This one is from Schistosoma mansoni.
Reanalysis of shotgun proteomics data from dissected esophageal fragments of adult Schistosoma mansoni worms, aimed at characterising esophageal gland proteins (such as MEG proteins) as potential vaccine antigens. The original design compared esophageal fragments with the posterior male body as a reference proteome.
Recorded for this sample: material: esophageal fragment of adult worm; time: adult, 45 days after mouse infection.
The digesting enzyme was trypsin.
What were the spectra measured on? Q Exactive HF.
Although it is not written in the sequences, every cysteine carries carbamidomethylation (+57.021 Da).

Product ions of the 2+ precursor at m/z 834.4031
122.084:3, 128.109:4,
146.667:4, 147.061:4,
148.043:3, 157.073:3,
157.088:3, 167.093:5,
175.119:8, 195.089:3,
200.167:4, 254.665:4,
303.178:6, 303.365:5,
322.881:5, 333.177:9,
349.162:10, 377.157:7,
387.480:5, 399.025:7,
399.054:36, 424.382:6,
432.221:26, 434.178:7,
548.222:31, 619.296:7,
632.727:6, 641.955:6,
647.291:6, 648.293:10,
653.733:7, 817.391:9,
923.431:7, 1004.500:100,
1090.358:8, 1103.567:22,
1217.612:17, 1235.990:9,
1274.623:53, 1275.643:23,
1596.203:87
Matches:
1) QAGHGNVGISVTDEAGR - 99%
Mods: none; Elemental formula: C67H110N24O26; Monoisotopic mass: 1666.8023 Da; Error: -6.4 ppm; Cleavages seen: 8 of 16; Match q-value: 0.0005; Observed mass: 1666.792 Da; Order not fixed by the main ion series: Q1-H4, G8-V11, T12-D13, A15-G16
Peak annotations:
122.084:3 = ?, 128.109:4 = ?,
146.667:4 = ?, 147.061:4 = ?,
148.043:3 = ?, 157.073:3 = ?,
157.088:3 = ?, 167.093:5 = internal GH-CO,
175.119:8 = y1, 195.089:3 = internal GH,
200.167:4 = ?, 254.665:4 = ?,
303.178:6 = y3, 303.365:5 = ?,
322.881:5 = ?, 333.177:9 = ?,
349.162:10 = ?, 377.157:7 = b4-NH3,
387.480:5 = ?, 399.025:7 = ?,
399.054:36 = ?, 424.382:6 = ?,
432.221:26 = y4, 434.178:7 = b5-NH3,
548.222:31 = b6-NH3, 619.296:7 = ?,
632.727:6 = ?, 641.955:6 = ?,
647.291:6 = b7-NH3, 648.293:10 = y6,
653.733:7 = ?, 817.391:9 = b9-NH3,
923.431:7 = ?, 1004.500:100 = y10,
1090.358:8 = ?, 1103.567:22 = y11,
1217.612:17 = y12, 1235.990:9 = ?,
1274.623:53 = y13, 1275.643:23 = ?,
1596.203:87 = ?